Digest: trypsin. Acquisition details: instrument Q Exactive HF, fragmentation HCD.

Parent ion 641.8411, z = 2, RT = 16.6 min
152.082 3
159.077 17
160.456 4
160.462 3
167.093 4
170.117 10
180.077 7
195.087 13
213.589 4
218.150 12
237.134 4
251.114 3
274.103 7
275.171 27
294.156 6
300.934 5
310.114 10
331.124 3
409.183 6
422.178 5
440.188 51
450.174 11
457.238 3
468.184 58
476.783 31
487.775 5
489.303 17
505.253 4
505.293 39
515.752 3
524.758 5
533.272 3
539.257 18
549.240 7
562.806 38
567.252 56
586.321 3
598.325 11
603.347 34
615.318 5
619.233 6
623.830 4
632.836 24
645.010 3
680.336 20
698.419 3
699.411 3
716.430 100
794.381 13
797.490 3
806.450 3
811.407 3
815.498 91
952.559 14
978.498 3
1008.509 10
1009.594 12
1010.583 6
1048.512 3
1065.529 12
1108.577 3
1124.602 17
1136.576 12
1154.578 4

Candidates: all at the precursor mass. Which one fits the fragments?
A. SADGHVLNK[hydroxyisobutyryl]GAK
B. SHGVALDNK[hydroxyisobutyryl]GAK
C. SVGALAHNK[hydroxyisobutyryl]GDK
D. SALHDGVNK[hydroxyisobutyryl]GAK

Candidate A: SADGHVLNK[hydroxyisobutyryl]GAK. Matched b and y ions: 23 for A, 11 for B, 2 for C and 14 for D.

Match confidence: 0.90
Peak labels:
mz,ion
716.430,y6
815.498,y7
468.184,b5
567.252,b6
440.188,a5
505.293,y9 2+
562.806,y10 2+
603.347,y5
476.783,y8 2+
275.171,y3
632.836,precursor-H2O 2+
680.336,b7
539.257,a6
159.077,b2
489.303,y4
1124.602,y10
952.559,y8
794.381,b8
195.087,internal GH
1136.576,b11
218.150,y2
1065.529,b10
598.325,y11 2+
450.174,b5-H2O
1008.509,b9
310.114,internal DGH
549.240,b6-H2O
274.103,b3
294.156,internal GHV
409.183,internal DGHV
524.758,b10-NH3 2+
237.134,internal HV
167.093,internal GH-CO
586.321,y5-NH3
331.124,b4
1048.512,b10-NH3
457.238,internal NK[hydroxyisobutyryl]GA
1108.577,a11
533.272,b10 2+